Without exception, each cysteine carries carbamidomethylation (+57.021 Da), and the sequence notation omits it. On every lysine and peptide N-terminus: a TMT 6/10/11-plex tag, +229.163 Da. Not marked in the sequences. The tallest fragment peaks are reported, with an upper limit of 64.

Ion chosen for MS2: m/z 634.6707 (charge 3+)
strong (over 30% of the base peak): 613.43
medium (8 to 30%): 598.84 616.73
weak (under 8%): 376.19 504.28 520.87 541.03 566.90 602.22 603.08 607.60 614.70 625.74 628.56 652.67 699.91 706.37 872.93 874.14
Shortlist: no peptide assigned
Measured neutral mass: 1900.990 Da

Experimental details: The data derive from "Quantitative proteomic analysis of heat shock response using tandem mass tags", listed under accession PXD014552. Derived from Saccharomyces cerevisiae. Recorded for this sample: run type: fraction series; method: TMT 2-plex, multinotch SPS-MS3, Orbitrap Fusion; fraction: super-fraction 8. Low-resolution MS/MS; allow 0.5 m/z on fragment masses.